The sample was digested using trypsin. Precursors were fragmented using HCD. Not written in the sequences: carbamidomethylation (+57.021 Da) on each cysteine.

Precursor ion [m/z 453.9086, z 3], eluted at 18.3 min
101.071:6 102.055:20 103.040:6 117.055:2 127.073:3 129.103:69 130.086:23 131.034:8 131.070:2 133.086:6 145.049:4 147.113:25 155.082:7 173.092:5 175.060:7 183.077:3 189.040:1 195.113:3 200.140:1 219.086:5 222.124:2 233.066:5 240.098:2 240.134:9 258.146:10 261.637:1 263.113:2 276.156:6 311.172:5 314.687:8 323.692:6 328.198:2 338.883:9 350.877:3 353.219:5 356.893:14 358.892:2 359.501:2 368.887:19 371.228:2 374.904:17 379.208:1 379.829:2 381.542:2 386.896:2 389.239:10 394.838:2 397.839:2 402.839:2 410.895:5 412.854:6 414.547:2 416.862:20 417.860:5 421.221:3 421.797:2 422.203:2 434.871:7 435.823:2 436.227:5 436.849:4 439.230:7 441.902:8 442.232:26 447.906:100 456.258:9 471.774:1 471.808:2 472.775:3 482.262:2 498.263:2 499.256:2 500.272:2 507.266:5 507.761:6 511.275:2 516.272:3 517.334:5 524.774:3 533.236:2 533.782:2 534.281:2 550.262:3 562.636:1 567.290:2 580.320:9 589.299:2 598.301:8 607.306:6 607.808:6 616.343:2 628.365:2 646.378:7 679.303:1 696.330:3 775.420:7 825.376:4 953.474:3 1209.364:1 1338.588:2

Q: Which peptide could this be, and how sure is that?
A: EAKQQEEKIEK (very strong)

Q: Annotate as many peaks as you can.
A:
- imm Q, 101.071
- a1, 102.055
- y1-H2O, 129.103
- y1-NH3, 130.086
- y1, 147.113
- a2, 173.092
- b2-H2O, 183.077
- int(AK), 200.140
- y2-H2O, 258.146
- y2, 276.156
- b3-H2O, 311.172
- y5-H2O²⁺, 314.687
- y5²⁺, 323.692
- int(AKQ), 328.198
- y3-H2O, 371.228
- y6-H2O²⁺, 379.208
- y3, 389.239
- y10³⁺, 410.895
- b4-H2O, 439.230
- precursor-H2O³⁺, 447.906
- int(AKQQ), 456.258
- int(EEKI), 500.272
- y8-H2O²⁺, 507.266
- y8-NH3²⁺, 507.761
- y8²⁺, 516.272
- y4, 517.334
- b9-H2O²⁺, 533.782
- b9-H2O²⁺ iso1, 534.281
- b5-H2O, 567.290
- y9²⁺, 580.320
- b10-H2O²⁺, 598.301
- b10²⁺, 607.306
- b10²⁺ iso1, 607.808
- y5-H2O, 628.365
- y5, 646.378
- b6-H2O, 696.330
- y6, 775.420
- b7-H2O, 825.376
- b8-H2O, 953.474